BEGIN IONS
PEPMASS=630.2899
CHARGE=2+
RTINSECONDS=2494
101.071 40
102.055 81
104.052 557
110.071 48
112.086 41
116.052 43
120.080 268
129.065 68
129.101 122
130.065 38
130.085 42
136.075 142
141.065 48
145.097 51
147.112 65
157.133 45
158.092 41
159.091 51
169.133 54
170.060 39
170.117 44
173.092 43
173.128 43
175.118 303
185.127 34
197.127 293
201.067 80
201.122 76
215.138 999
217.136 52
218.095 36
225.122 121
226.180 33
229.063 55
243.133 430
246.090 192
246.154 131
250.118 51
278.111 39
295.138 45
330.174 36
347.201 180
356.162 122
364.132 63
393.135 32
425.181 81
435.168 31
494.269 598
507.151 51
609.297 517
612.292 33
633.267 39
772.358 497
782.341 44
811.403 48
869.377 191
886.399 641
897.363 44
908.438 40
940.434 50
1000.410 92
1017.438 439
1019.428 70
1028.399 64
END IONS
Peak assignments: 175.118: y1 +R; 246.154: y2 +A; 347.201: y3 +T; 494.269: y4 +F; 609.297: y5 +D; 772.358: y6 +Y; 886.399: y7 +N; 1017.438: y8 +M; 243.133: b2 +EL; 158.092: y1-NH3; 330.174: y3-NH3; 869.377: y7-NH3; 1000.410: y8-NH3; 225.122: b2-H2O; 356.162: b3-H2O; 633.267: b5-H2O; 102.055: a1; 215.138: a2; 145.097: internal TA-CO; 173.092: internal TA; 218.095: internal MN-CO; 246.090: internal MN; 250.118: internal NY-CO; 278.111: internal NY; 393.135: internal NYD; 104.052: imm M; 112.086: imm R-NH3; 120.080: imm F; 136.075: imm Y
Peptide matches:
1) ELMNYDFTAR [confident]
Formula: C55H82N14O18S
Mass error: +0.0 ppm
Share of listed intensity explained: 77%
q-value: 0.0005
Precursor neutral mass: 1258.565 Da
Residues whose order the peaks leave open: E1-L2

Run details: Enzyme: trypsin. These spectra were measured on Q Exactive HF-X.